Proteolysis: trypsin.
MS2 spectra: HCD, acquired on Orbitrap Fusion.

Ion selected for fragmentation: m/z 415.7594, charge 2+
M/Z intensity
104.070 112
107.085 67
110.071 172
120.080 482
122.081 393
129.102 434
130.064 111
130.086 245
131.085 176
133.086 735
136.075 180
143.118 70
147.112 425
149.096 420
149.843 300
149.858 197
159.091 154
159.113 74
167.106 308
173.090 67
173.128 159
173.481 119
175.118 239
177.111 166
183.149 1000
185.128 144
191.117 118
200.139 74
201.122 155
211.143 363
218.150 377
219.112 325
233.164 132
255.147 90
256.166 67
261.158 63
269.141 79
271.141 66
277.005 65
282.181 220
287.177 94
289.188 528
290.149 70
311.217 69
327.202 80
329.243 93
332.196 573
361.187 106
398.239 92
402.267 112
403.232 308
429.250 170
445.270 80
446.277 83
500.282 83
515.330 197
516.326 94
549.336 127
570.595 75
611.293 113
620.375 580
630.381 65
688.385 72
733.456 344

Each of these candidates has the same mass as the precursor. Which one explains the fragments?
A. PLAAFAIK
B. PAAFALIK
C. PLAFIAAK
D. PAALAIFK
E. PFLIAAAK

It's C: PLAFIAAK. Matched b and y ion counts: 7 for A, 2 for B, 10 for C, 2 for D and 4 for E.

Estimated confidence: 99%
Peak annotations: 183.149 (a2); 620.375 (y6); 332.196 (internal LAF); 289.188 (y3); 120.080 (Imm-F); 129.102 (y1-H2O); 147.112 (y1); 218.150 (y2); 211.143 (b2); 733.456 (y7); 403.232 (internal AFIA); 130.086 (y1-NH3); 282.181 (b3); 429.250 (b4); 201.122 (y2-NH3); 549.336 (y5); 402.267 (y4); 200.139 (y2-H2O); 256.166 (internal IAA)